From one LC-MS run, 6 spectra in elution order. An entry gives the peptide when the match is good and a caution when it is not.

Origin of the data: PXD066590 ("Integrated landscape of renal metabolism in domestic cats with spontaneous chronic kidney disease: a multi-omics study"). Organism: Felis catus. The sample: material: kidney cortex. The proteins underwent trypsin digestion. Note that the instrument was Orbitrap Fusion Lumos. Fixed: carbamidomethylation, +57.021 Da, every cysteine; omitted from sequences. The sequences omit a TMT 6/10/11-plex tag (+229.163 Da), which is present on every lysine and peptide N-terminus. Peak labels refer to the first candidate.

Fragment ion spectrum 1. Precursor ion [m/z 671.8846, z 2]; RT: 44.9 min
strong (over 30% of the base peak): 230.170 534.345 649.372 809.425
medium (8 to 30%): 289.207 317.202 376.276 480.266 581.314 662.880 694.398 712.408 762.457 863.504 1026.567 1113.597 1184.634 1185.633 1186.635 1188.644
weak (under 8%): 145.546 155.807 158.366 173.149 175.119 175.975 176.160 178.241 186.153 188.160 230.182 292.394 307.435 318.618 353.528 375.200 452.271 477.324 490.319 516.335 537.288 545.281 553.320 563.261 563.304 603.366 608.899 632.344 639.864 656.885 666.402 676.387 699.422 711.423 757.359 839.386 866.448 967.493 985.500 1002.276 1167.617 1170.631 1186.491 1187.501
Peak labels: 376.276 (y1 +K); 477.324 (y2 +T); 534.345 (y3 +G); 649.372 (y4 +N[+0.9840]); 762.457 (y5 +L); 863.504 (y6 +T); 1026.567 (y7 +Y); 317.202 (b1 +S); 480.266 (b2 +Y); 581.314 (b3 +T); 694.398 (b4 +L); 809.425 (b5 +N[+0.9840]); 866.448 (b6 +G); 967.493 (b7 +T); 516.335 (y3-18); 632.344 (y4-17); 563.304 (b3-18); 676.387 (b4-18); 289.207 (a1); 452.271 (a2); 553.320 (a3); 666.402 (a4); 662.880 (precursor-18(2+)); 230.170 (tag ion)
Top candidate: SYTLN[+0.9840]GTK
Estimated confidence: 99%
Other possibilities: none in contention
Modified residues: deamidation on N5
Formula: C54[13C]8H101N11[15N]2O19
Backbone bonds with an ion: 7 of 7
Species: Felis catus
Observed mass: 1341.755 Da
Order not shown by the fragments: none

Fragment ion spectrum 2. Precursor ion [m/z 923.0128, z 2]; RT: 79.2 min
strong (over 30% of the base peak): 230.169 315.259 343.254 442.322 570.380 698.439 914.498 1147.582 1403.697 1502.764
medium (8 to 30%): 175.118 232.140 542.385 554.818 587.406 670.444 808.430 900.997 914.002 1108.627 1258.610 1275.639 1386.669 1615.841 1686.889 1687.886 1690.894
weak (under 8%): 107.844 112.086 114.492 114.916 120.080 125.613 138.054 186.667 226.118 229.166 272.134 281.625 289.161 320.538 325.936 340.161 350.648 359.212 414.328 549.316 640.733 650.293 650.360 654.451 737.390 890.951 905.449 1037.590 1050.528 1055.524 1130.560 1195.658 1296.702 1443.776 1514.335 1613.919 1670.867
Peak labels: 175.118 (y1 +R); 289.161 (y2 +N); 549.316 (y4 +FI); 650.360 (y5 +T); 737.390 (y6 +S); 808.430 (y7 +A); 1050.528 (y9 +QN); 1147.582 (y10 +P); 1275.639 (y11 +Q); 1403.697 (y12 +Q); 1502.764 (y13 +V); 343.254 (b1 +L); 442.322 (b2 +V); 570.380 (b3 +Q); 698.439 (b4 +Q); 1037.590 (b7 +PQN); 1108.627 (b8 +A); 1195.658 (b9 +S); 1296.702 (b10 +T); 1443.776 (b11 +F); 272.134 (y2-17); 905.449 (y8-17); 1130.560 (y10-17); 1258.610 (y11-17); 1386.669 (y12-17); 315.259 (a1); 414.328 (a2); 542.385 (a3); 670.444 (a4); 914.002 (precursor-18(2+)); 914.498 (precursor-17(2+)); 226.118 (internal-QP); 340.161 (internal-PQN); 112.086 (immonium R-17); 120.080 (immonium F); 230.169 (tag ion)
Top candidate: LVQQPQNASTFINR
Estimated confidence: 99%
Other possibilities: none in contention
Modified residues: only the fixed ones
Formula: C78[13C]4H134N23[15N]O24
Backbone bonds with an ion: 12 of 13
Species: Felis catus
Observed mass: 1844.011 Da
Order not shown by the fragments: Q6-N7

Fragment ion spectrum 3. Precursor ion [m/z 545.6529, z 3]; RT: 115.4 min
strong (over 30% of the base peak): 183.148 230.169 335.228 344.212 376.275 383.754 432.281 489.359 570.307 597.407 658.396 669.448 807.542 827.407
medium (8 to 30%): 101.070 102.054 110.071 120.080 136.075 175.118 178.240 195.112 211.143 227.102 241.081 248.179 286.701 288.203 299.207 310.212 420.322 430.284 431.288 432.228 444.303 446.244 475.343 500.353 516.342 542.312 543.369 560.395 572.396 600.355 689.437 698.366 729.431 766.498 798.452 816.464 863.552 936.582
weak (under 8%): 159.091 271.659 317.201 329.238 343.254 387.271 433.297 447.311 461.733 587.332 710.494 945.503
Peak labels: 175.118 (y1 +R); 288.203 (y2 +L); 387.271 (y3 +V); 500.353 (y4 +L); 597.407 (y5 +P); 299.207 (y5(2+)); 710.494 (y6 +I); 807.542 (y7 +P); 936.582 (y8 +E); 344.212 (b1 +N); 570.307 (b3 +PE); 698.366 (b4 +Q); 827.407 (b5 +E); 542.312 (a3); 310.212 (internal-PLV); 101.070 (immonium Q); 102.054 (immonium E); 230.169 (tag ion)
Top candidate: NPEQEPIPLVLR isolated at M+1
Estimated confidence: 99%
Other possibilities: none in contention
Modified residues: only the fixed ones
Formula: C71[13C]4H125N18[15N]O21
Backbone bonds with an ion: 10 of 11
Species: Felis catus
Observed mass: 1633.937 Da (M+1 peak)
Order not shown by the fragments: P2-E3

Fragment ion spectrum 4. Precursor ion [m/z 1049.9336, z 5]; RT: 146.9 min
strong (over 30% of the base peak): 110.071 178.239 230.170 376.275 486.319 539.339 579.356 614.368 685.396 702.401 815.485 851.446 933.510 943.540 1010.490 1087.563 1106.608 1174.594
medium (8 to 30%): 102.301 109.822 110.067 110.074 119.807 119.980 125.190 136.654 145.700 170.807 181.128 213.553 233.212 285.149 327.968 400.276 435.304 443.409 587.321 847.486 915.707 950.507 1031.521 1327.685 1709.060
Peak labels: 376.275 (y1 +K); 539.339 (y2 +Y); 702.401 (y3 +Y); 815.485 (y4 +I); 943.540 (y5 +Q); 1106.608 (y6 +Y); 400.276 (b2 +AV); 614.368 (b4 +VD); 486.319 (b5(2+) +K); 579.356 (b6(2+) +W); 685.396 (b8(2+) +PD); 847.486 (b18(3+)); 1174.594 (b26(3+)); 110.071 (immonium H); 230.170 (tag ion)
Top candidate: AVVDKWPDFTTVVIRPQEQEMTDDFDHYTNTYQIYYK isolated at M+2
Estimated confidence: 90%
Other possibilities: none in contention
Modified residues: only the fixed ones
Formula: C232[13C]12H359N52[15N]3O71S
Backbone bonds with an ion: 13 of 36
Species: Felis catus
Observed mass: 5244.632 Da (M+2 peak)
Order not shown by the fragments: A1-V2, V3-D4, P7-D8, F9-E18, Q19-D26, H27-T31

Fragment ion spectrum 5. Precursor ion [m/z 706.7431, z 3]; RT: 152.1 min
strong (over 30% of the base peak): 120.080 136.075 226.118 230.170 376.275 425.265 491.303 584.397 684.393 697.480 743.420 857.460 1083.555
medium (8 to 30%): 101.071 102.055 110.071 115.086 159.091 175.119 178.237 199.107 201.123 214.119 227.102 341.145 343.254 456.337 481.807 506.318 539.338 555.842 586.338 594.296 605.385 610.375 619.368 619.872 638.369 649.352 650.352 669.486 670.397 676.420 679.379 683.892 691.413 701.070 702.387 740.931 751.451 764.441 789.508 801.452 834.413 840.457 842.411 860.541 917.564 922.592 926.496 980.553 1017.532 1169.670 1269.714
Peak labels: 376.275 (y1 +K); 491.303 (y2 +D); 638.369 (y3 +F); 751.451 (y4 +I); 425.265 (b3(2+) +FKD); 481.807 (b4(2+) +I); 619.368 (b6(2+) +FQ); 683.892 (b7(2+) +E); 101.071 (immonium Q); 102.055 (immonium E); 120.080 (immonium F); 230.170 (tag ion); 619.872 (b6(2+)+i); 684.393 (b7(2+)+i)
Top candidate: FKDIFQEIFDK isolated at M+1
Estimated confidence: 55%
Other possibilities: FKDIFQ[+0.9840]EIFDK - 30%; none of these - 15%
The extra dalton could be deamidation or an isotope peak.
Species: Felis catus
Observed mass: 2117.207 Da (M+1 peak)

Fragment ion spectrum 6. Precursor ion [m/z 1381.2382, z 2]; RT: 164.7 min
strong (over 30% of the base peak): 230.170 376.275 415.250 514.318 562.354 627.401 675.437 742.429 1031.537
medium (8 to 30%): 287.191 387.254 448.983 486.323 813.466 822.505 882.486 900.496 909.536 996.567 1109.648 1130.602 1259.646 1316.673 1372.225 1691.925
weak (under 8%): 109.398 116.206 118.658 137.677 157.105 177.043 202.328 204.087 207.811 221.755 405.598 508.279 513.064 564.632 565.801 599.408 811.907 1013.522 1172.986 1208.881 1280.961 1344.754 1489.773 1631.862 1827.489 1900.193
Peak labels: 376.275 (y1 +K); 562.354 (y2 +W); 675.437 (y3 +L); 822.505 (y4 +F); 909.536 (y5 +S); 996.567 (y6 +S); 1109.648 (y7 +L); 287.191 (b1 +G); 415.250 (b2 +Q); 514.318 (b3 +V); 627.401 (b4 +I); 742.429 (b5 +D); 813.466 (b6 +A); 900.496 (b7 +S); 1031.537 (b8 +M); 1130.602 (b9 +V); 1259.646 (b10 +E); 1316.673 (b11 +G); 882.486 (b7-18); 1013.522 (b8-18); 387.254 (a2); 486.323 (a3); 599.408 (a4); 1372.225 (precursor-17(2+)); 230.170 (tag ion)
Top candidate: GQVIDASMVEGTAYLSSFLWK isolated at M+1
Estimated confidence: 99%
Other possibilities: none in contention
Modified residues: only the fixed ones
Formula: C121[13C]8H200N26[15N]2O36S
Backbone bonds with an ion: 18 of 20
Species: Felis catus
Observed mass: 2760.462 Da (M+1 peak)
Order not shown by the fragments: T12-Y14